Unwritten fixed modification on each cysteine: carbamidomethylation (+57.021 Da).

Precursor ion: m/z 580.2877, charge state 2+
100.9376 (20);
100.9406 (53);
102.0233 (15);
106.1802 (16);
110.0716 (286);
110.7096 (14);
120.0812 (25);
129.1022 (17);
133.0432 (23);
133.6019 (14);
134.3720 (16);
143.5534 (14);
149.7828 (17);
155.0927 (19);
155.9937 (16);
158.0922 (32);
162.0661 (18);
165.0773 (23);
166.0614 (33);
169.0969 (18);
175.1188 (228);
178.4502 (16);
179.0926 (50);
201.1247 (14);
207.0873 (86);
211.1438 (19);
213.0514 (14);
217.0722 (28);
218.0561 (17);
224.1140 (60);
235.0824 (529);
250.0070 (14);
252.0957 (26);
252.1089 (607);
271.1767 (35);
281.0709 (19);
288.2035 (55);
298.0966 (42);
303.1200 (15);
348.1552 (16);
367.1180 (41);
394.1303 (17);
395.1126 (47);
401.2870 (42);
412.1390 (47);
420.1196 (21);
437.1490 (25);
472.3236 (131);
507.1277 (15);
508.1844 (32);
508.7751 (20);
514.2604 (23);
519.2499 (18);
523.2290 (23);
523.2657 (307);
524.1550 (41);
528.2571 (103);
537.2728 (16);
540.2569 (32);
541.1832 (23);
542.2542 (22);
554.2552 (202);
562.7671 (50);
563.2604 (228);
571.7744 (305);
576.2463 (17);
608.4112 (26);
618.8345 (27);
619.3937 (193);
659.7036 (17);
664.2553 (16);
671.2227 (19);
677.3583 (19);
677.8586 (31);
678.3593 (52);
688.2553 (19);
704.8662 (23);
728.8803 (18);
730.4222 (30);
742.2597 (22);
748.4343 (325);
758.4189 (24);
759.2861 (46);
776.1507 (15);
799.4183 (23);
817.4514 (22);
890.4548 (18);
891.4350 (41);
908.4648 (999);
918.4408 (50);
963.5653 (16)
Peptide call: NHCEFALLR
How sure: very high, 99%
Other contenders: n/a
Calculated mass: 1158.5604 Da | Explained intensity: 72% | Bond coverage: 8 of 8 | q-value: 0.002 | Observed mass: 1158.561 Da
Peak annotations:
- 175.1188: y1
- 288.2035: y2
- 401.2870: y3
- 472.3236: y4
- 619.3937: y5
- 748.4343: y6
- 908.4648: y7
- 523.2657: y8(2+)
- 252.1089: b2
- 412.1390: b3
- 541.1832: b4
- 688.2553: b5
- 759.2861: b6
- 158.0922: y1-NH3
- 271.1767: y2-NH3
- 730.4222: y6-H2O
- 890.4548: y7-H2O
- 891.4350: y7-NH3
- 514.2604: y8-H2O(2+)
- 235.0824: b2-NH3
- 394.1303: b3-H2O
- 395.1126: b3-NH3
- 524.1550: b4-NH3
- 671.2227: b5-NH3
- 742.2597: b6-NH3
- 224.1140: a2
- 571.7744: parent-NH3(2+)
- 298.0966: internal-HC
- 348.1552: internal-EFA
- 437.1490: internal-CEF
- 508.1844: internal-CEFA
- 110.0716: imm. H
- 120.0812: imm. F
- 133.0432: imm. C(cam)

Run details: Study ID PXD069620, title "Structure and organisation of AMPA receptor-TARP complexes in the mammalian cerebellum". Species sampled: Sus scrofa domesticus. Experimental condition: material: cerebellar synaptosome AMPA receptor complexes; treatment: GluA4 nanobody (Nb74) pull-down. Digestion protease: trypsin. The spectra come from Q Exactive Plus, and fragmentation was by HCD.